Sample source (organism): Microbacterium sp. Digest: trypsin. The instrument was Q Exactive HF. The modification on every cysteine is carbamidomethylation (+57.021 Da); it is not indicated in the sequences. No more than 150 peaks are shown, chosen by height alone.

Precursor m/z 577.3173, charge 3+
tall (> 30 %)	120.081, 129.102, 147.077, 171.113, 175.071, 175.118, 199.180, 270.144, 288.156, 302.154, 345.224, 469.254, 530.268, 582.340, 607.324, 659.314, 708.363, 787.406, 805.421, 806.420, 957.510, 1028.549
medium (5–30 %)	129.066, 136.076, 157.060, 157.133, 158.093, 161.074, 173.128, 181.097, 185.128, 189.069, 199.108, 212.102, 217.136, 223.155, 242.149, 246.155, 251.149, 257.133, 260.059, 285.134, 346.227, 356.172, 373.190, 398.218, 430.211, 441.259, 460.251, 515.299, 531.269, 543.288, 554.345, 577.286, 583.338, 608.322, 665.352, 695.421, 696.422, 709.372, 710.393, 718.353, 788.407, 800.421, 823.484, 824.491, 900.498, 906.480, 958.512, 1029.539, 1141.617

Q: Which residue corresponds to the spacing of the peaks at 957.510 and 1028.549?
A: The spacing comes out at 71.039. That corresponds to alanine (A), residue mass 71.037.

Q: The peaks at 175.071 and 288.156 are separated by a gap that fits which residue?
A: gap=113.085; residue=leucine or isoleucine (L/I); residue mass=113.084

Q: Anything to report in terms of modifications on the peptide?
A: No reportable modification.

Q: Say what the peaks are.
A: internal AG = 129.066; a2 = 147.077; b2-H2O = 157.060; y1-NH3 = 158.093; internal GM-CO = 161.074; internal LG = 171.113; b2 = 175.071; y1 = 175.118; internal GM = 189.069; internal PN = 212.102; internal LAG = 242.149; b3-H2O = 270.144; b3 = 288.156; internal LGM = 302.154; internal GMLA = 373.190; y5 = 530.268; y5 M+1 = 531.269; y6 = 659.314; y13++ = 665.352; y7 = 787.406; y7 M+1 = 788.407; y8 = 900.498; y9 = 957.510; y9 M+1 = 958.512; y10 = 1028.549

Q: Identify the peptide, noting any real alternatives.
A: SSLLGMLAGIKEPNSGR
Confidence: 0.90
Further peaks fit a co-eluting peptide: IAFHILQTPTFDVAR, 3+, precursor 576.99. Ions: b2 = 185.128; y2 = 246.155; y3 = 345.224; y4 = 460.251; b4 = 469.254; b5 = 582.340; y5 = 607.324; b6 = 695.421; y6 = 708.363; y7 = 805.421; b7 = 823.484